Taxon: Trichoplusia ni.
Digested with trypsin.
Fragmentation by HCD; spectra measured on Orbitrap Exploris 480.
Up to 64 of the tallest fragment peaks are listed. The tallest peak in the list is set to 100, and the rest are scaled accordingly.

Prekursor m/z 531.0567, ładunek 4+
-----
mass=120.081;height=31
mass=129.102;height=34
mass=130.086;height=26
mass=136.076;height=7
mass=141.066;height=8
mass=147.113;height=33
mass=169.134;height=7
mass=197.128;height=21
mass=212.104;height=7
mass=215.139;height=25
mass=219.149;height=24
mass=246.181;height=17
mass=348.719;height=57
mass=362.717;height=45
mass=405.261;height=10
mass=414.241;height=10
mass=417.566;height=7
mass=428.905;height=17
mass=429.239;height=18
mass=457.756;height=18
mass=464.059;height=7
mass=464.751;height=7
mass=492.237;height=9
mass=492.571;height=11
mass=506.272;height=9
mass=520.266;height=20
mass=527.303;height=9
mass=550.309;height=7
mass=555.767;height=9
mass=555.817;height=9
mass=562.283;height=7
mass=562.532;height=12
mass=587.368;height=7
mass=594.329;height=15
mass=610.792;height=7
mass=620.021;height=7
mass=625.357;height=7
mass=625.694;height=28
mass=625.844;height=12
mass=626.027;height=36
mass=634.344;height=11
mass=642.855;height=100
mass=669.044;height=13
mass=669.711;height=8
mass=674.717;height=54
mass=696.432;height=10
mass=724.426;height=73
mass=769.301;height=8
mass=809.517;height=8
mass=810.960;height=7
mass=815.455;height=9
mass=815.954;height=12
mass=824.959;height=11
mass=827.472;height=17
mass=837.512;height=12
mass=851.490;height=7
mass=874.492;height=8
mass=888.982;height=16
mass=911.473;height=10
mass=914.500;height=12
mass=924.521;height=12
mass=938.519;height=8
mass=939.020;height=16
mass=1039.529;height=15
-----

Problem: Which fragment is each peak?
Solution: y1 = 147.113, y2 = 246.181, y10++ = 594.329, y11++ = 642.855, y11+++ = 428.905, y16+++ = 625.694, y17+++ = 674.717, b5 = 587.368, b6 = 724.426, b6++ = 362.717, b7 = 837.512, b14++ = 824.959, b14+++ = 550.309, b15++ = 874.492, b16++ = 938.519, y1-H2O = 129.102, y1-NH3 = 130.086, y11-NH3++ = 634.344, b14-H2O++ = 815.954, a2 = 219.149, a6 = 696.432, a7 = 809.517, internal PN = 212.104, Imm-F = 120.081, y11+++ isotope = 429.239, y16+++ isotope = 626.027, b16++ isotope = 939.020

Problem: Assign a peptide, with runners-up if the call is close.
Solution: VFLRAHLPNQQRTSVQVK
How sure: firm